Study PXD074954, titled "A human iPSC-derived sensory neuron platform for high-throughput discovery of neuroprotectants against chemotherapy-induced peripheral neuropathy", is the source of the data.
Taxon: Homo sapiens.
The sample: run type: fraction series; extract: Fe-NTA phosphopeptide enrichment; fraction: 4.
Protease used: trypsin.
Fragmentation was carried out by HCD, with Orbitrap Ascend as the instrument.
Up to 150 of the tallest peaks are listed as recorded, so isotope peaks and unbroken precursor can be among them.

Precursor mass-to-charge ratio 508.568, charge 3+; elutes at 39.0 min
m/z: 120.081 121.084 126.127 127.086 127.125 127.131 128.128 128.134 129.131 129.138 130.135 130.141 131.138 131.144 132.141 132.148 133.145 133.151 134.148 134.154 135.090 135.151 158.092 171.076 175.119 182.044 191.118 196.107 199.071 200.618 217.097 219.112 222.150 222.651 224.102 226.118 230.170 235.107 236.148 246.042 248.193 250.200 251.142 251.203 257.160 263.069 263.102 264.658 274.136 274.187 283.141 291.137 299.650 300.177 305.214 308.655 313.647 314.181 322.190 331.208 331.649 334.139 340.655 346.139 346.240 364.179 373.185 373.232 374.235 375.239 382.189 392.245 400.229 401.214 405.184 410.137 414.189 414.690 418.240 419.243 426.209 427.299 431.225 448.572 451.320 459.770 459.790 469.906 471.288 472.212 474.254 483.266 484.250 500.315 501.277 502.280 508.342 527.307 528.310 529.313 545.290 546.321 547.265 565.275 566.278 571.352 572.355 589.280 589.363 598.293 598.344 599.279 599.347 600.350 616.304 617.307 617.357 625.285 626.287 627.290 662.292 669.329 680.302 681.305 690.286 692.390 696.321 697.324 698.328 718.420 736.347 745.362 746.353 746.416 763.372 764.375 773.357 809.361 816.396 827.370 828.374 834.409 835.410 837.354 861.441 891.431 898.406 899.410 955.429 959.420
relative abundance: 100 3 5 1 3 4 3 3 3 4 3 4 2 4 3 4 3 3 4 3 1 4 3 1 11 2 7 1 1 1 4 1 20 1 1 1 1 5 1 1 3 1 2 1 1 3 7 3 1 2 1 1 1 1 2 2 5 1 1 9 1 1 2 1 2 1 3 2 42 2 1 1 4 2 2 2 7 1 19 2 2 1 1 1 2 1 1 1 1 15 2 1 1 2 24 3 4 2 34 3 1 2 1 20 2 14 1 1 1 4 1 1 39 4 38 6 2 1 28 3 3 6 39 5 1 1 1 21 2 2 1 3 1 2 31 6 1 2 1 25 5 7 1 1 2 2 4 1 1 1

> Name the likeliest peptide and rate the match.
[TMTpro]-S[Phospho]PGAFDM[Oxidation]SGVR [99%]

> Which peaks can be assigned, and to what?
120.08 F immonium, 121.08 F immonium M+1, 126.13 tag reporter, 127.13 tag reporter, 127.13 tag reporter, 128.13 tag reporter, 128.13 tag reporter, 129.13 tag reporter, 129.14 tag reporter, 130.14 tag reporter, 130.14 tag reporter, 131.14 tag reporter, 131.14 tag reporter, 132.14 tag reporter, 132.15 tag reporter, 133.15 tag reporter, 133.15 tag reporter, 134.15 tag reporter, 134.15 tag reporter, 135.15 tag reporter, 158.09 y1-NH3, 175.12 y1, 191.12 int. AF-CO, 200.62 y4-H2O++, 219.11 int. AF, 226.12 int. PGA, 235.11 int. FD-CO, 251.14 y5-CH4SO++, 257.16 y2-NH3, 263.07 int. DM[Oxidation], 263.10 int. FD, 274.14 y5-H2O++, 274.19 y2, 283.14 y5++, 305.21 cleaved tag, 308.66 y6-CH4SO++, 314.18 y3-NH3, 331.21 y3, 331.65 y6-H2O++, 334.14 int. AFD, 340.66 y6++, 373.19 int. PGAF, 382.19 y7-CH4SO++, 400.23 y4-H2O, 401.21 y4-NH3, 405.18 y7-H2O++, 410.14 int. FDM[Oxidation], 414.19 y7++, 414.69 y7++ M+1, 418.24 y4, 419.24 y4 M+1, 471.29 b2-H3PO4, 472.21 b1, 501.28 y5-CH4SO, 502.28 y5-CH4SO M+1, 528.31 b3-H3PO4, 529.31 b3-H3PO4 M+1, 547.27 y5-H2O, 565.28 y5, 566.28 y5 M+1, 598.29 a3, 599.35 b4-H3PO4, 600.35 b4-H3PO4 M+1, 616.30 y6-CH4SO, 617.31 y6-CH4SO M+1, 626.29 b3, 627.29 b3 M+1, 662.29 y6-H2O, 669.33 a4, 680.30 y6, 681.31 y6 M+1, 697.32 b4, 698.33 b4 M+1, 746.42 b5-H3PO4, 763.37 y7-CH4SO, 764.38 y7-CH4SO M+1, 809.36 y7-H2O, 827.37 y7, 828.37 y7 M+1, 834.41 y8-CH4SO, 835.41 y8-CH4SO M+1, 861.44 b6-H3PO4, 891.43 y9-CH4SO, 898.41 y8, 899.41 y8 M+1, 955.43 y9, 959.42 b6